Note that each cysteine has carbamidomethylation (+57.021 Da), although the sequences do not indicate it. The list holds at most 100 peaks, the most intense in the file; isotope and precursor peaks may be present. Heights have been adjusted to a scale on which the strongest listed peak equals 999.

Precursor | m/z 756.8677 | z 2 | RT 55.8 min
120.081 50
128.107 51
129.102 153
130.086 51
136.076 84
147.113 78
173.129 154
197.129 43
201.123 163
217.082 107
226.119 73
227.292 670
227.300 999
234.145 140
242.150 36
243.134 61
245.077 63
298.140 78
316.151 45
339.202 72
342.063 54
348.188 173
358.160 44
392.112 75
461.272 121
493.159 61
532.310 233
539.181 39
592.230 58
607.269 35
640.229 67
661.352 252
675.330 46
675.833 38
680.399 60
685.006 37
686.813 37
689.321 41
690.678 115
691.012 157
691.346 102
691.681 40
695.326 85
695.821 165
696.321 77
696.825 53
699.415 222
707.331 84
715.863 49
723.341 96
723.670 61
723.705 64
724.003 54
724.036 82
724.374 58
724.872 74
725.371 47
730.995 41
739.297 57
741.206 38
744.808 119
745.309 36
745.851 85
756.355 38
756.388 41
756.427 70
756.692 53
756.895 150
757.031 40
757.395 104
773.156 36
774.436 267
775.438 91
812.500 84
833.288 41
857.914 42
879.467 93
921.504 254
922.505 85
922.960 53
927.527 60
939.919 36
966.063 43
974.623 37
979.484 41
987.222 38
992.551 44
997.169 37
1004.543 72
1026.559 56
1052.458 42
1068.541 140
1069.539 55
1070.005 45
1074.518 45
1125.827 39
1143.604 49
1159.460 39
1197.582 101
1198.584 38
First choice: VTDEM[Oxidation]FLEALNSK [99%]
Chemical formula: C65H105N15O24S | Backbone bonds with an ion: 12 of 12 | Protein match: Unconventional myosin-Id (MYO1D, O94832) | Protein positions: 466-478 | Organism: Homo sapiens | Residues the ladder does not order: none
Interpreted peaks: 120.081 imm. F | 129.102 y(1)-H2O | 130.086 y(1)-NH3 | 147.113 y(1) | 173.129 a(2) | 201.123 b(2) | 234.145 y(2) | 298.140 b(3)-H2O | 316.151 b(3) | 348.188 y(3) | 392.112 internal DEM[Oxidation] | 461.272 y(4) | 493.159 internal TDEM[Oxidation] | 532.310 y(5) | 539.181 internal DEM[Oxidation]F | 592.230 b(5) | 661.352 y(6) | 675.330 y(12)-CH4SO++ | 675.833 y(12)-CH4SO++ M+1 | 707.331 y(12)++ | 724.872 precursor-CH4SO++ | 725.371 precursor-CH4SO++ M+1 | 739.297 b(6) | 774.436 y(7) | 775.438 y(7) M+1 | 921.504 y(8) | 922.505 y(8) M+1 | 1004.543 y(9)-CH4SO | 1052.458 b(9) | 1068.541 y(9) | 1069.539 y(9) M+1 | 1197.582 y(10) | 1198.584 y(10) M+1

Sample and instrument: Species: Homo sapiens. Protease for the digest: trypsin. Which instrument and fragmentation? Orbitrap Exploris 480 and HCD.